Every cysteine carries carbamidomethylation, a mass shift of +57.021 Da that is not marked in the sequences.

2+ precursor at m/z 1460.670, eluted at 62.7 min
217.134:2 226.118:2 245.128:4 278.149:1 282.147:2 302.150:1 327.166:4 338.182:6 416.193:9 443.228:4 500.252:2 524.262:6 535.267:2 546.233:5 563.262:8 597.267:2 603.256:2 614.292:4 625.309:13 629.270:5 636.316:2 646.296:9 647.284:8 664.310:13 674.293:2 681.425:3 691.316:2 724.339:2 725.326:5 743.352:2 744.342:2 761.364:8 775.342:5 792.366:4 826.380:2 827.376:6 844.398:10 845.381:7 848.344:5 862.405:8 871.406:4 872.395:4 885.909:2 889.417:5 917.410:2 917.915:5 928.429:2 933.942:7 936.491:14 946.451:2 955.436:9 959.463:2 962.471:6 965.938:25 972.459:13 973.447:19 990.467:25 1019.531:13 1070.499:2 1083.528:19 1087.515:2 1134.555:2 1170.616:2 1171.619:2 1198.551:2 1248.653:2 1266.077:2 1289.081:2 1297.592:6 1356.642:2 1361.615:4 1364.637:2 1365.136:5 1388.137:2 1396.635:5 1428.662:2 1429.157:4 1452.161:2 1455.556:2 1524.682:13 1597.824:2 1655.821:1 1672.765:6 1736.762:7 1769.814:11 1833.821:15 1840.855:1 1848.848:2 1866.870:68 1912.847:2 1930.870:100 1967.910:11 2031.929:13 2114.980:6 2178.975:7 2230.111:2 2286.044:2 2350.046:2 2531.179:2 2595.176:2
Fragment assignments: int. PF-CO (217.134) | b3 (226.118) | int. PF (245.128) | int. PFG (302.150) | b4 (327.166) | y2 (338.182) | int. PFGN (416.193) | int. PTPF (443.228) | int. PTPFG (500.252) | y3 (524.262) | int. PFGNF (563.262) | int. PTPFGN (614.292) | y4 (625.309) | int. PFGNFT (664.310) | b8-H2O (724.339) | b8-NH3 (725.326) | b9-H2O (871.406) | b9-NH3 (872.395) | b9 (889.417) | y14(2+) (917.410) | y15-CH4SO(2+) (933.942) | y7 (936.491) | a10 (962.471) | y15(2+) (965.938) | b10-H2O (972.459) | b10-NH3 (973.447) | b10 (990.467) | y8-CH4SO (1019.531) | b11-NH3 (1070.499) | y8 (1083.528) | b11 (1087.515) | y9-CH4SO (1134.555) | y9 (1198.551) | y21-NH3(2+) (1289.081) | y21(2+) (1297.592) | y10 (1361.615) | y23-NH3(2+) (1388.137) | prec-CH4SO(2+) (1428.662) | prec-CH4SO(2+) 13C (1429.157) | prec-NH3(2+) (1452.161) | y11 (1524.682) | y13-CH4SO (1672.765) | y13 (1736.762) | y14-CH4SO (1769.814) | y14 (1833.821) | y15-CH4SO (1866.870) | y15-H2O (1912.847) | y15 (1930.870) | y16-CH4SO (1967.910) | y16 (2031.929) | y17-CH4SO (2114.980) | y17 (2178.975) | y19-CH4SO (2286.044) | y19 (2350.046)
Candidates, best first:
- GAPTPFGNFTPPPDYYDM[Oxidation]PTITWYR (99%)
PTMs: oxidation on M18
Elemental formula: C138H186N30O39S
Backbone bonds with an ion: 16 of 24
Protein: Sll1306 protein (sll1306, P73597)
Organism: Synechocystis sp.
Order not shown by the fragments: G1-P3, P5-F6, G7-N8, P13-D14, P19-I21, Y24-R25

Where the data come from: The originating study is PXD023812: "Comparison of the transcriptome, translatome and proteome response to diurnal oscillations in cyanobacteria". The biological source of the sample is Synechocystis sp. PCC 6803 substr. GT-I. Sample details: strain: PCC 6803 substrain GT-I; material: cells; medium: BG-11; setting: turbidostat photobioreactor, artificial day-night light regime, 7% CO2. Enzyme used for proteolysis: trypsin. Fragmentation was carried out by HCD, with Q Exactive HF as the instrument.